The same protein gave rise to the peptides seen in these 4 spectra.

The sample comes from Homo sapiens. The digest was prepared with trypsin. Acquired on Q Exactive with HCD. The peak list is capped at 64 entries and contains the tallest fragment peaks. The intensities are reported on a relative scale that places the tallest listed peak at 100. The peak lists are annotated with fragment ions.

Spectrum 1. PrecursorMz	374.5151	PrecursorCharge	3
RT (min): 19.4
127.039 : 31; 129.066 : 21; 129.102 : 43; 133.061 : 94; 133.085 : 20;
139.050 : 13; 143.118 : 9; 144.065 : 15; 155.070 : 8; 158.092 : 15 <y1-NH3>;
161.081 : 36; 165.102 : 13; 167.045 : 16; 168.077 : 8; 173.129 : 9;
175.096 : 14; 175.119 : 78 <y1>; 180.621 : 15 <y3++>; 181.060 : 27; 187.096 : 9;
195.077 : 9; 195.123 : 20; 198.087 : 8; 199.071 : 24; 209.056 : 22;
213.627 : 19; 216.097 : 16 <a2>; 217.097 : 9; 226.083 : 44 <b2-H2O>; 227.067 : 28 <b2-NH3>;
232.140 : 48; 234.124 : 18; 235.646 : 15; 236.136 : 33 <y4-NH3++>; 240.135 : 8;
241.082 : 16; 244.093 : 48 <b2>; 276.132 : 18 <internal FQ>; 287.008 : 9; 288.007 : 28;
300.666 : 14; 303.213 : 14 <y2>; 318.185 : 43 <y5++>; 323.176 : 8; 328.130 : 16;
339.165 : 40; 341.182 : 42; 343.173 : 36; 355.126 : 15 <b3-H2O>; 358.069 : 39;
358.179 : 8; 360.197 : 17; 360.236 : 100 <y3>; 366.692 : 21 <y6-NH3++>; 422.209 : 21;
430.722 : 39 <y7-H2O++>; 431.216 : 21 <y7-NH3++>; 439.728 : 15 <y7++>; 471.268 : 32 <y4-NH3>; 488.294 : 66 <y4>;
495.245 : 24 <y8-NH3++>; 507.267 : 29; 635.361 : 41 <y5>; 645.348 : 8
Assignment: DQENFQGKR 99%

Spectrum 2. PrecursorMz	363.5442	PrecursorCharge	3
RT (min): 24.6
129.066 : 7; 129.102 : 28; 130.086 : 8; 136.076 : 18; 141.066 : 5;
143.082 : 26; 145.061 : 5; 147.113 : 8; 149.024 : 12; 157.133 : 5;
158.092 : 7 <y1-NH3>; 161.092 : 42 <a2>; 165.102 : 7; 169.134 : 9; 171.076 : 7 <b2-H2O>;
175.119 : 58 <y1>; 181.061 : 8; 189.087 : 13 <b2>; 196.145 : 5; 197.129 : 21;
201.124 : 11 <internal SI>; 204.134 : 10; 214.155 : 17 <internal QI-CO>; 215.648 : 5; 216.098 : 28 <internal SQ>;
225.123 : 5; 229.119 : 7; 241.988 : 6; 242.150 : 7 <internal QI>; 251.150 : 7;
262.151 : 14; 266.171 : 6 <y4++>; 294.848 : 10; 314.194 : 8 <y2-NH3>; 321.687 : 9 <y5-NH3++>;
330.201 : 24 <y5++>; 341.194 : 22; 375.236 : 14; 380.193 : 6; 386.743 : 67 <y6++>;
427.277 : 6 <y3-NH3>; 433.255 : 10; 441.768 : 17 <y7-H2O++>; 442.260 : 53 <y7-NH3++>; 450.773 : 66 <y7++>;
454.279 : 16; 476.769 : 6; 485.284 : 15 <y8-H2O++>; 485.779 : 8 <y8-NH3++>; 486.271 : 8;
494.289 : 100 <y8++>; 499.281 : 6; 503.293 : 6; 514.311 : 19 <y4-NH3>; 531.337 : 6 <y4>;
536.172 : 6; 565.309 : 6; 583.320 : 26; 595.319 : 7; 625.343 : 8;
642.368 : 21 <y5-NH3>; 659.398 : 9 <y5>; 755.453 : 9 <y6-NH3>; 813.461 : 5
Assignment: TSQIQSIRR 99%

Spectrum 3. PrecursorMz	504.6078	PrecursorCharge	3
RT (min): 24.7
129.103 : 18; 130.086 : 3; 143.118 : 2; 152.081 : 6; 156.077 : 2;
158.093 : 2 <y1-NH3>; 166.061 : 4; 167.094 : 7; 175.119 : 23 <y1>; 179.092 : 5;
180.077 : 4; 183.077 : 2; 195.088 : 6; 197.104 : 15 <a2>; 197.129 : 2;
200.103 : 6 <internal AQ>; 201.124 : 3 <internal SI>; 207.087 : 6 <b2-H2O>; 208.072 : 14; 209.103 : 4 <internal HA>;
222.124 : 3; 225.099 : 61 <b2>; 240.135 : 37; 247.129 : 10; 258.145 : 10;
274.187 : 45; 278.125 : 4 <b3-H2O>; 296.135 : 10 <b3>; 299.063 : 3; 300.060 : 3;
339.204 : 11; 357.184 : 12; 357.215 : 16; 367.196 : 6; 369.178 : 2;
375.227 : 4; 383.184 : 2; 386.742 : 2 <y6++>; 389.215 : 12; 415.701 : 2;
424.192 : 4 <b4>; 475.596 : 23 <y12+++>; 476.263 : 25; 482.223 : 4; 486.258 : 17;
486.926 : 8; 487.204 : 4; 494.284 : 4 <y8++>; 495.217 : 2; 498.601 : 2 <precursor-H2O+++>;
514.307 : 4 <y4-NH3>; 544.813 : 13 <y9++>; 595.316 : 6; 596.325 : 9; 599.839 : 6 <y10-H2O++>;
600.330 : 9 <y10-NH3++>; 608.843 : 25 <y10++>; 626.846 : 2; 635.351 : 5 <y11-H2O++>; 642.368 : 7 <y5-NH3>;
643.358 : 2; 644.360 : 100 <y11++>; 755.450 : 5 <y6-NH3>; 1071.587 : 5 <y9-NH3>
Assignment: SHAQTSQIQSIRR 99%

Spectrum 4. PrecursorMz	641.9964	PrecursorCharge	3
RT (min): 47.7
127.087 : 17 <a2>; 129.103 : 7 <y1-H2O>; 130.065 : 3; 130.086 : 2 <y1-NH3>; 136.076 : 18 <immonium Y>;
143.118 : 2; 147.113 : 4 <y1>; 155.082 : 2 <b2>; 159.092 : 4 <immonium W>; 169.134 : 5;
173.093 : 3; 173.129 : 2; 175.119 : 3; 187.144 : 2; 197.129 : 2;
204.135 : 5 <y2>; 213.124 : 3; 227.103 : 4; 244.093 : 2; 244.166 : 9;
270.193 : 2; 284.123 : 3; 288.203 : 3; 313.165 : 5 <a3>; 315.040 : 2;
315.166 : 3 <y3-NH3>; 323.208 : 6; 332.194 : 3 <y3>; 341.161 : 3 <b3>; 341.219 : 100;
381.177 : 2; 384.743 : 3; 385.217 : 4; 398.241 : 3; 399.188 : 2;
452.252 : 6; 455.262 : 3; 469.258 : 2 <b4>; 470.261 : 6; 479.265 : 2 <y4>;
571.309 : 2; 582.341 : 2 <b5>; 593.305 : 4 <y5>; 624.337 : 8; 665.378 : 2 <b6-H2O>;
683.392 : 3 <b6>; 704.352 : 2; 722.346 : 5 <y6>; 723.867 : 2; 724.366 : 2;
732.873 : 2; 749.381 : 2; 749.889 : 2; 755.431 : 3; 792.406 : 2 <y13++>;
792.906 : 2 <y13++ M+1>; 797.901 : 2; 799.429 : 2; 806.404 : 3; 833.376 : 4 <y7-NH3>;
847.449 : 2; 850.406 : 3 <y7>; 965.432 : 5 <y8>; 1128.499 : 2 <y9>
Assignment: GPWKITIYDQENFQGK 99%

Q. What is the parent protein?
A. Beta-crystallin A3 (CRYBA1, P05813).

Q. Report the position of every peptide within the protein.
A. GPWKITIYDQENFQGK (29-44), DQENFQGKR (37-45), SHAQTSQIQSIRR (200-212), TSQIQSIRR (204-212).

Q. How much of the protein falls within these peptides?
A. They cover 14% of the protein, 30 of its 215 residues.